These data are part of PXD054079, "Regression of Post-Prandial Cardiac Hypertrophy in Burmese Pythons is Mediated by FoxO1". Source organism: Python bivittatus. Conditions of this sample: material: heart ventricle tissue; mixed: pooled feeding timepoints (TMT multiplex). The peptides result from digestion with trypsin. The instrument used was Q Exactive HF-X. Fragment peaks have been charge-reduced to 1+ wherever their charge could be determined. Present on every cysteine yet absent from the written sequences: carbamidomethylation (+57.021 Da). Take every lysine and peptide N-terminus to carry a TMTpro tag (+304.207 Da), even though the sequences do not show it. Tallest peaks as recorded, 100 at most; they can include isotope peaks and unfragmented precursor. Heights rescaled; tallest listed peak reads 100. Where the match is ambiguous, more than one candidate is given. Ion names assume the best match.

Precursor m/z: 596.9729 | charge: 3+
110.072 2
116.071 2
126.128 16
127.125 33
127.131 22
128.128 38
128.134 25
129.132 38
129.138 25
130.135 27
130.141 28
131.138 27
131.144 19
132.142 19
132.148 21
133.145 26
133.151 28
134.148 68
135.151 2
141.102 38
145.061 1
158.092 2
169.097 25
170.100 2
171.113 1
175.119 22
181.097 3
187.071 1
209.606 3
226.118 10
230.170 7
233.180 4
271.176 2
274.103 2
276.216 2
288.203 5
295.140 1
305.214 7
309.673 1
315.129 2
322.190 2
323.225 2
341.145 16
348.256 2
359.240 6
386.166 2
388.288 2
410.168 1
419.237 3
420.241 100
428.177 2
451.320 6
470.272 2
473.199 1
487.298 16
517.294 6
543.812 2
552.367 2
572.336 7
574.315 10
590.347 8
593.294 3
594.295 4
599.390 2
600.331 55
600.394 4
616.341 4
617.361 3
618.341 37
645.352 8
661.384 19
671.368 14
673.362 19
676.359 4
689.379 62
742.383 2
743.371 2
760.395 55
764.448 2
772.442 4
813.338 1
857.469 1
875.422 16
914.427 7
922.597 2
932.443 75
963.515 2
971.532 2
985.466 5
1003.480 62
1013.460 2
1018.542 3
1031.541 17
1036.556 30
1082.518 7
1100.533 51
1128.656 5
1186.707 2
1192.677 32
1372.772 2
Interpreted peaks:
126.13 → tag reporter
127.13 → tag reporter
127.13 → tag reporter
128.13 → tag reporter
128.13 → tag reporter
129.13 → tag reporter
129.14 → tag reporter
130.14 → tag reporter
130.14 → tag reporter
131.14 → tag reporter
131.14 → tag reporter
132.14 → tag reporter
132.15 → tag reporter
133.15 → tag reporter
133.15 → tag reporter
134.15 → tag reporter
135.15 → tag reporter
141.10 → internal AP-CO
145.06 → internal SG
158.09 → y(1)-NH3+
169.10 → internal AP
170.10 → internal AP iso1
175.12 → y(1)+
187.07 → internal GE
226.12 → internal PAG
271.18 → y(2)-NH3+
274.10 → internal SGE
288.20 → y(2)+
305.21 → cleaved tag
315.13 → internal GEQ
341.15 → internal PAGD
359.24 → y(3)+
386.17 → internal GEQA
420.24 → b(1)+
428.18 → internal PAGDS
470.27 → y(4)-NH3+
487.30 → y(4)+
517.29 → b(2)+
590.35 → a(3)+
600.33 → b(3)-H2O+
616.34 → y(5)+
618.34 → b(3)+
661.38 → a(4)+
671.37 → b(4)-H2O+
673.36 → y(6)+
689.38 → b(4)+
742.38 → y(7)-H2O+
743.37 → y(7)-NH3+
760.40 → y(7)+
857.47 → b(6)+
875.42 → y(8)+
914.43 → y(9)-H2O+
932.44 → y(9)+
985.47 → y(10)-H2O+
1003.48 → y(10)+
1082.52 → y(11)-H2O+
1100.53 → y(11)+
Top hit: DPTAPAGDSGEQAIR
How sure: confident, 99%
Formula: C68[13C]7H122N20[15N]2O28; Explained intensity: 86%; Backbone bonds with an ion: 14 of 14; Protein match: Vinculin (VCL, A0A9F2N7E9); Location: 286-300; Organism: Python bivittatus; Order not shown by the fragments: none